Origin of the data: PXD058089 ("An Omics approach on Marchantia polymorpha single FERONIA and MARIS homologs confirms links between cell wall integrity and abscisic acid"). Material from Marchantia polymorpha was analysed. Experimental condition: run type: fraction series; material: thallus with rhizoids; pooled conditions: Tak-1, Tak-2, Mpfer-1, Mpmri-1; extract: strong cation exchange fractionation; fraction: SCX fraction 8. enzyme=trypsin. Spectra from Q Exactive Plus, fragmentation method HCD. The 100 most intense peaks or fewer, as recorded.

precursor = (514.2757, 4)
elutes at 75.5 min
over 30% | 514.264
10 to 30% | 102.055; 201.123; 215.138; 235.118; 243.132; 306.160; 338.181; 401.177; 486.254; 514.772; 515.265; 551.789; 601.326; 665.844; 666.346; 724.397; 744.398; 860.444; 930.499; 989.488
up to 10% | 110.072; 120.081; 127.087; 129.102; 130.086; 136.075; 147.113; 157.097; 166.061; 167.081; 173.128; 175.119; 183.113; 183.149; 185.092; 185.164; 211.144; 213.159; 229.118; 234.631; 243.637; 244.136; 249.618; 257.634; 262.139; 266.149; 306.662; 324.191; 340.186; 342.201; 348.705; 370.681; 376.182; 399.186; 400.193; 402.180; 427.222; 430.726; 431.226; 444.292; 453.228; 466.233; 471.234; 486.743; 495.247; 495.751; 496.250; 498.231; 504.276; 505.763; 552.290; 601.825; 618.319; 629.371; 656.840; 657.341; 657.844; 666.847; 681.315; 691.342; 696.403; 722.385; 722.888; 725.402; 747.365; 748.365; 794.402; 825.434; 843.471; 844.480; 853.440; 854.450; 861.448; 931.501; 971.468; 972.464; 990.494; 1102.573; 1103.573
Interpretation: ERDIPIEVLELENKNDK
ID confidence: secure, 98%
Calculated mass: 2053.0691 Da
Protein match: Eukaryotic translation initiation factor 3 subunit B (AXG93_2646s1190, A0A176W7B0)
Location: 470-486
Residues whose order the peaks leave open: E1-D3
Peak annotations: 102.055 -> a1+, 129.102 -> y1-H2O+, 130.086 -> y1-NH3+, 147.113 -> y1+, 183.149 -> int(IP-CO), 185.164 -> int(VL-CO), 201.123 -> int(DI-CO), 211.144 -> int(IP), 213.159 -> int(VL), 215.138 -> int(IE-CO), 229.118 -> int(DI), 243.132 -> int(IE), 243.637 -> y4-H2O++, 244.136 -> int(IE) 13C, 257.634 -> b4++, 262.139 -> y2+, 306.160 -> b5++, 306.662 -> b5++ 13C, 324.191 -> int(IEV-H2O), 340.186 -> int(PIE), 342.201 -> int(IEV), 376.182 -> y3+, 401.177 -> b3+, 402.180 -> b3+ 13C, 427.222 -> b7++, 430.726 -> y7++, 431.226 -> y7++ 13C, 495.247 -> y8++, 495.751 -> y8++ 13C, 496.250 -> y8++ 13C2, 504.276 -> y4+, 551.789 -> y9++, 552.290 -> y9++ 13C, 601.326 -> y10++, 601.825 -> y10++ 13C, 618.319 -> y5+, 656.840 -> y11-H2O++, 657.341 -> y11-H2O++ 13C, 657.844 -> y11-H2O++ 13C2, 665.844 -> y11++, 666.346 -> y11++ 13C, 666.847 -> y11++ 13C2, 696.403 -> a6+, 722.385 -> y12++, 722.888 -> y12++ 13C, 724.397 -> b6+, 725.402 -> b6+ 13C, 747.365 -> y6+, 748.365 -> y6+ 13C, 853.440 -> b7+, 854.450 -> b7+ 13C, 860.444 -> y7+, 861.448 -> y7+ 13C, 971.468 -> y8-H2O+, 972.464 -> y8-NH3+, 989.488 -> y8+, 990.494 -> y8+ 13C, 1102.573 -> y9+, 1103.573 -> y9+ 13C